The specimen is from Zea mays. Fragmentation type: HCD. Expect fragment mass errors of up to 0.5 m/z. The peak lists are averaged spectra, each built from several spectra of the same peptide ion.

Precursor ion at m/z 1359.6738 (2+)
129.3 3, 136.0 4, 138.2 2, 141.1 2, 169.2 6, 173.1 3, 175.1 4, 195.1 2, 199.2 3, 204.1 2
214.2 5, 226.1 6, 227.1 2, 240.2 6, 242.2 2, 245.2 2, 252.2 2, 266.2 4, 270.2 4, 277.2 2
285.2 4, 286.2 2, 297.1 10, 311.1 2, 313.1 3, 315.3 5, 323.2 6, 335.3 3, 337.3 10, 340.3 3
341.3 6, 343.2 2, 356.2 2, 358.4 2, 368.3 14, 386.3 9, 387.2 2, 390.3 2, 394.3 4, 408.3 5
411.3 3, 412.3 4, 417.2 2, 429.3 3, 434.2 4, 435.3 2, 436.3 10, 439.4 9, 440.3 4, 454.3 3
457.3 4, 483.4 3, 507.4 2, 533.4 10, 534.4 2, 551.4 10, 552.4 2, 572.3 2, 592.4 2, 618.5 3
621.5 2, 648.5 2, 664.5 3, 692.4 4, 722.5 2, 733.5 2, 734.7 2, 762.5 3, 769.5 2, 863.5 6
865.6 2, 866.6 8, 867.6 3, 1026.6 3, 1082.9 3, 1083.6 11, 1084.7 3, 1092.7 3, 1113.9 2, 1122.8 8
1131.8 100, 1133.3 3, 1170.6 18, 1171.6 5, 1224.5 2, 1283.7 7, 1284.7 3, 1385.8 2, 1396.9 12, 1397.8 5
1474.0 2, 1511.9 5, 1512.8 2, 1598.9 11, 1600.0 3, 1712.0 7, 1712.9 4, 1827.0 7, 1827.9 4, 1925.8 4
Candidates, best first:
  AAATAAPPAAVDLSDLLSGYTNDVVC[Carbamidomethyl]R (0.99)
Mods: carbamidomethylation on C26; Elemental formula: C116H188N32O41S; Calculated mass: 2717.3330 Da; Cleavages seen: 21 of 26
Explained peaks:
y1 175.1
b3 214.2
b4-H2O 297.1
b4 315.3
y2 335.3
a5 358.4
b5-H2O 368.3
b5 386.3
b5 iso1 387.2
a6 429.3
y3 434.2
b6-H2O 439.4
b6-H2O iso1 440.3
b6 457.3
y4 533.4
y4 iso1 534.4
y5 648.5
b9 722.5
y6 762.5
y7 863.5
y8 1026.6
y9 1083.6
y9 iso1 1084.7
a13 1092.7
y21-H2O^2+ 1122.8
y21^2+ 1131.8
y10 1170.6
y10 iso1 1171.6
y11 1283.7
y11 iso1 1284.7
y12 1396.9
y12 iso1 1397.8
y13 1511.9
y13 iso1 1512.8
y14 1598.9
y14 iso1 1600.0
y15 1712.0
y15 iso1 1712.9
y16 1827.0
y16 iso1 1827.9